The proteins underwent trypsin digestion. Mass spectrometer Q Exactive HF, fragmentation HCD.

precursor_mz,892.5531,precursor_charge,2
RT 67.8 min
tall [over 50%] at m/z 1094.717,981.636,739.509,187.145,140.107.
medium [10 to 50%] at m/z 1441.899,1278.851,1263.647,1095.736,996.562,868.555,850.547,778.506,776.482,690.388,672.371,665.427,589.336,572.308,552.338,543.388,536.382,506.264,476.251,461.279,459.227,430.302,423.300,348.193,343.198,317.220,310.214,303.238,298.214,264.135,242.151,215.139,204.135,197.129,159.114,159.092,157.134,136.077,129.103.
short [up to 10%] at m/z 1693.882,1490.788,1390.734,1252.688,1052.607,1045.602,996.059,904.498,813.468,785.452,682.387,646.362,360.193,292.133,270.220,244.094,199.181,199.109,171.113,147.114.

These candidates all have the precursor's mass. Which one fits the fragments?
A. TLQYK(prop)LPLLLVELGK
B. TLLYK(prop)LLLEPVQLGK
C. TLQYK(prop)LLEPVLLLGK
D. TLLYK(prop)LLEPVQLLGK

(C)
b and y ions with a match: 11 for A, 4 for B, 16 for C and 5 for D.

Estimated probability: 90%
Ions assigned:
y1: 147.114
y2: 204.135
y3: 317.220
y4: 430.302
y5: 543.388
y7: 739.509
y8: 868.555
y9: 981.636
y10: 1094.717
y11: 1278.851
y12: 1441.899
b2: 215.139
b3: 343.198
b4: 506.264
b5: 690.388
b8: 1045.602
y1-H2O: 129.103
y8-H2O: 850.547
y13-H2O(2+): 776.482
b2-H2O: 197.129
b5-H2O: 672.371
b6-H2O: 785.452
a2: 187.145
LG internal: 171.113
LQ internal: 242.151
QY-CO internal: 264.135
K(prop)L-CO internal: 270.220
QY internal: 292.133
K(prop)L internal: 298.214
PVL internal: 310.214
YK(prop) internal: 348.193
PVLL internal: 423.300
YK(prop)L internal: 461.279
QYK(prop) internal: 476.251
PVLLL internal: 536.382
LQYK(prop) internal: 589.336
imm Y: 136.077